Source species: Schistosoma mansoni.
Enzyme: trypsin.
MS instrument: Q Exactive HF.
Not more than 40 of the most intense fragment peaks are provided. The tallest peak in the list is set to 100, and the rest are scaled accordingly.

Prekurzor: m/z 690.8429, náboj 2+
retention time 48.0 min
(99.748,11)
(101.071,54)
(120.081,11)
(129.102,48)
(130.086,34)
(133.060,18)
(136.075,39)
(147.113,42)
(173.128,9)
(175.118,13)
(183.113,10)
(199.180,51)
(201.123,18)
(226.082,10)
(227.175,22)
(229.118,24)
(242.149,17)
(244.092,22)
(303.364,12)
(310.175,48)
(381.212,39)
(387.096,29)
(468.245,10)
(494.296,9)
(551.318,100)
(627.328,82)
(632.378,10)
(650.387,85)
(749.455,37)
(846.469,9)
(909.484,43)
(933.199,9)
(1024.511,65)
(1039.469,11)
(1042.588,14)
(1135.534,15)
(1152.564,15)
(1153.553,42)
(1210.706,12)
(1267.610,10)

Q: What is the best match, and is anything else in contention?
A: IDQN[Deamidated]C[Carbamidomethyl]VVGLAYK (confident)

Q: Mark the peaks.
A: {"101.071": "immonium Q", "129.102": "y1-H2O", "130.086": "y1-NH3", "136.075": "immonium Y", "147.113": "y1", "201.123": "a2", "229.118": "b2", "242.149": "internal GLA", "244.092": "internal DQ", "310.175": "y2", "381.212": "y3", "494.296": "y4", "551.318": "y5", "650.387": "y6", "749.455": "y7", "909.484": "y8", "1024.511": "y9", "1135.534": "y10-NH3", "1152.564": "y10"}

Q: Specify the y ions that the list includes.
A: y1, y2, y3, y4, y5, y6, y7, y8, y9 and y10.

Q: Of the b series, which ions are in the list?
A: b2.

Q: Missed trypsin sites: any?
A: No missed cleavages.